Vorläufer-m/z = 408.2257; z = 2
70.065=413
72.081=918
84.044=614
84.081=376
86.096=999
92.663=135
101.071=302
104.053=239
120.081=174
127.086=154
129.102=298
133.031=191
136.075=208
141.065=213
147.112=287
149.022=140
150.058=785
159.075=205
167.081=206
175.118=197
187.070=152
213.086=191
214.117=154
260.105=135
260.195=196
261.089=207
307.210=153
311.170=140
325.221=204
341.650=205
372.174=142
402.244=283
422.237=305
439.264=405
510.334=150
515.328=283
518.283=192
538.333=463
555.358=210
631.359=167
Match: KPVNVQM
Confidence in the match: 95%
Modified residues: none; Chemical formula: C35H62N10O10S; Precursor mass error: -0.3 ppm; Backbone bonds with an ion: 4 of 6; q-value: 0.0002; Source protein: Protein-glutamine gamma-glutamyltransferase E (TGM3, Q08188); Protein positions: 609-615; Species: Homo sapiens; Precursor neutral mass: 814.437 Da; Order taken from the database: K1-V3
Peak assignments: [(150.058, "y1 +M"), (325.221, "b3 +KPV"), (439.264, "b4 +N"), (538.333, "b5 +V"), (260.105, "y2-H2O"), (261.089, "y2-NH3"), (307.210, "b3-H2O"), (422.237, "b4-NH3"), (311.170, "int(PVN)"), (70.065, "P immonium"), (72.081, "V immonium"), (84.044, "Q-NH3 immonium"), (84.081, "K-NH3 immonium"), (101.071, "Q immonium"), (104.053, "M immonium")]

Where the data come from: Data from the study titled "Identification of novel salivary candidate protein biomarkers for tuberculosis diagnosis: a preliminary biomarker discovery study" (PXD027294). The origin of the sample is Homo sapiens. Sample conditions: material: saliva. Cleavage enzyme: trypsin. Data were collected with HCD fragmentation on Q Exactive.